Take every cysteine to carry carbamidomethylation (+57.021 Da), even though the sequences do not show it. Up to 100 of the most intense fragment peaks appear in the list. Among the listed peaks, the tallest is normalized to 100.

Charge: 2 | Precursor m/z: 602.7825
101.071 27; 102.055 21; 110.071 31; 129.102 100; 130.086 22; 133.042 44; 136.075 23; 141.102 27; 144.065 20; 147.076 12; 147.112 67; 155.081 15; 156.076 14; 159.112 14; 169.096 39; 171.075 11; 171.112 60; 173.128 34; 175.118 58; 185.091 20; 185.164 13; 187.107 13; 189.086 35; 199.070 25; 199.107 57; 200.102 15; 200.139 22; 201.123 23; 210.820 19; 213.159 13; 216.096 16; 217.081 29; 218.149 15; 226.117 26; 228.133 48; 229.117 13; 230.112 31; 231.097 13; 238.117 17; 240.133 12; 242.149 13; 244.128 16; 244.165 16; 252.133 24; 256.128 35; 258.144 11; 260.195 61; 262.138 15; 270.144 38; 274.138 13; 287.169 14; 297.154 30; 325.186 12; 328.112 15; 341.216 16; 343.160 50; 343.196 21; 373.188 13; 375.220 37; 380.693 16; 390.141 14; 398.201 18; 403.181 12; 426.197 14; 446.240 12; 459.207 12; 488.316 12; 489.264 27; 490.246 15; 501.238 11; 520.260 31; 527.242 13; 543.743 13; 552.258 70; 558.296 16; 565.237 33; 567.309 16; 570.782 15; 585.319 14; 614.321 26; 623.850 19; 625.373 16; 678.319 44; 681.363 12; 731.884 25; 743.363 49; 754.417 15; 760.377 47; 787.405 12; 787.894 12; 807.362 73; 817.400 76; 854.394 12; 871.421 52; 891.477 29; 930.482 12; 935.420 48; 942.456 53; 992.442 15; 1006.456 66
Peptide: TPAQELNM[Oxidation]ER (prob. 99%)
Theoretical neutral mass: 1203.5554 Da
Mass error: -4.1 ppm
Intensity explained: 36%
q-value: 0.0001
Precursor neutral mass: 1203.550 Da
Termini: one end was not made by the enzyme
Order taken from the database: N7-E9
Interpreted peaks: y1 175.118, y4 565.237, y5 678.319, y6 807.362, y7 935.420, y8 1006.456, y9++ 552.258, b2 199.107, b3 270.144, b4 398.201, b5 527.242, y4-CH4SO 501.238, y5-CH4SO 614.321, y6-CH4SO 743.363, y7-CH4SO 871.421, y7-H2O++ 459.207, y8-CH4SO 942.456, y9-CH4SO++ 520.260, y9-NH3++ 543.743, b3-H2O 252.133, a2 171.112, a3 242.149, precursor-CH4SO++ 570.782, int(PAQ) 297.154, int(PAQE) 426.197, Imm-Q 101.071, Imm-E 102.055

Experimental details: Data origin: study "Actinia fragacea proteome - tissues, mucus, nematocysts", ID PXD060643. The sample was prepared from Actinia fragacea. Experimental condition: extract: SDT buffer protein extract, trypsin digest. The digesting enzyme was trypsin. Setup: Q Exactive HF, HCD.